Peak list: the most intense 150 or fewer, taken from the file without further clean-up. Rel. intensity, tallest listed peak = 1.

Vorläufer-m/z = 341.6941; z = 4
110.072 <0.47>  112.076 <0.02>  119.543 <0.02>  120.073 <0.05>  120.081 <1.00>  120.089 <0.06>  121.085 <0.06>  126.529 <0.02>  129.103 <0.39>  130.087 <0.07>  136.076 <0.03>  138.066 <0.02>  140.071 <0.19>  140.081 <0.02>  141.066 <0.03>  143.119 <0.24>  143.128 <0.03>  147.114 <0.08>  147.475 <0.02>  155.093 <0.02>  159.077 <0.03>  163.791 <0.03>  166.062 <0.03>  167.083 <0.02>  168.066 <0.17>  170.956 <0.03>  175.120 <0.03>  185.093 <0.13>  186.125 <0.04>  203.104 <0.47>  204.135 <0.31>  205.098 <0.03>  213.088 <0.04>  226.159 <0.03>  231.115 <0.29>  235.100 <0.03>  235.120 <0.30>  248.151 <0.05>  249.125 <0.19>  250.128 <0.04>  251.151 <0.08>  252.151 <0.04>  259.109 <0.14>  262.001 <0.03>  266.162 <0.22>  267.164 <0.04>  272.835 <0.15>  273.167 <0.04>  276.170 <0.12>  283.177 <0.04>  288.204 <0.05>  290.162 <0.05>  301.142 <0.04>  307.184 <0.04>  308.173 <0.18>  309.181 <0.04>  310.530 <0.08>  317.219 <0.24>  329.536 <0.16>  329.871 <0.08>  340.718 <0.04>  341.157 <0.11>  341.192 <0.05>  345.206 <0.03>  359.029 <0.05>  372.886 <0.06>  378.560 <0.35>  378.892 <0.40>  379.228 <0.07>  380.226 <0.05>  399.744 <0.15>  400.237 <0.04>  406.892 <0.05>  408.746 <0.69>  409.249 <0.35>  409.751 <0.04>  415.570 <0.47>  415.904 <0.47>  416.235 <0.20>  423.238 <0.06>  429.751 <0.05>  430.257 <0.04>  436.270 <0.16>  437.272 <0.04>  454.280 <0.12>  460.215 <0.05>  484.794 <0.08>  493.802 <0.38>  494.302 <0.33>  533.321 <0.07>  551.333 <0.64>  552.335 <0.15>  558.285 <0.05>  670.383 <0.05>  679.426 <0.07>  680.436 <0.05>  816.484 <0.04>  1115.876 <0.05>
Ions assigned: immonium H at 110.072, immonium F at 120.081, immonium F M+1 at 121.085, y(1)-H2O at 129.103, y(1)-NH3 at 130.087, y(1) at 147.114, y(2)-H2O at 186.125, a(2) at 203.104, y(2) at 204.135, int. FG at 205.098, b(2)-H2O at 213.088, int. PH at 235.120, int. IH at 251.151, int. HK at 266.162, int. HK M+1 at 267.164, y(7)^3+ at 272.835, y(7)^3+ M+1 at 273.167, y(5)^2+ at 276.170, int. GIH at 308.173, y(8)^3+ at 310.530, y(3) at 317.219, y(9)^3+ at 329.536, y(9)^3+ M+1 at 329.871, y(10)^3+ at 378.560, y(10)^3+ M+1 at 378.892, y(10)^3+ M+2 at 379.228, y(7)-NH3^2+ at 400.237, y(7)^2+ at 408.746, y(7)^2+ M+1 at 409.249, y(7)^2+ M+2 at 409.751, y(4)-H2O at 436.270, y(4)-H2O M+1 at 437.272, y(4) at 454.280, y(9)^2+ at 493.802, y(9)^2+ M+1 at 494.302, y(5) at 551.333, y(5) M+1 at 552.335, y(6) at 679.426, y(7) at 816.484
Call: TEFGIHKPHLGK, near certain
Mods: none
Chemical formula: C63H98N18O16
Monoisotopic mass: 1362.7408 Da
Backbone bonds with an ion: 10 of 11
Order taken from the database: T1-E2

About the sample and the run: Taxonomy: Homo sapiens. Fragmentation | HCD.